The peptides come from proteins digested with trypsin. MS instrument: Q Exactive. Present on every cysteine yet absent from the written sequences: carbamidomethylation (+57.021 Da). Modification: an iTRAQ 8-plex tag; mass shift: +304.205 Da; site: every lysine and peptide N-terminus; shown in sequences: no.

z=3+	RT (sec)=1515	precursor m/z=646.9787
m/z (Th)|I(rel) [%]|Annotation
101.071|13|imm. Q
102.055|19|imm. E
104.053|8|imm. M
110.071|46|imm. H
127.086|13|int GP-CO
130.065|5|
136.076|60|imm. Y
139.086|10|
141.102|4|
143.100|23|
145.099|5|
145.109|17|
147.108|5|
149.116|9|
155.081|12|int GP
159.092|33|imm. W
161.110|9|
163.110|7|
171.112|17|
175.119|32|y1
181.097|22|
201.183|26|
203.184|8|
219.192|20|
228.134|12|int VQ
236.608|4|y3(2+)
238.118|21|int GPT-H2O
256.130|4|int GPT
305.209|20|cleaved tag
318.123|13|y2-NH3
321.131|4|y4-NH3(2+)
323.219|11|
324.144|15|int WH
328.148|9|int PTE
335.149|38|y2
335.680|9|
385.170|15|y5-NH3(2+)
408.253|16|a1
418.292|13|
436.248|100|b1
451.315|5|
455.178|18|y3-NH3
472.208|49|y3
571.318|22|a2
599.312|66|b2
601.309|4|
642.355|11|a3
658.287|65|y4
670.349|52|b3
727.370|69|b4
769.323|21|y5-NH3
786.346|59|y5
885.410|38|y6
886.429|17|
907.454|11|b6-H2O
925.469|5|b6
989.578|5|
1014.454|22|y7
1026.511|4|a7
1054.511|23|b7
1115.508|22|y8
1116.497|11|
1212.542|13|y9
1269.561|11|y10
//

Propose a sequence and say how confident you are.
1. MYAGPTEVQWHCR	99%

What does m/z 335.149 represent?
What appears at m/z 335.149 is y2, namely the last 2 residues (CR), charge 1+.

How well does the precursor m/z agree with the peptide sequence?
The expected m/z is 646.9801, making the error -2.1 ppm.

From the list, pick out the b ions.
b1, b2, b3, b4, b6 and b7.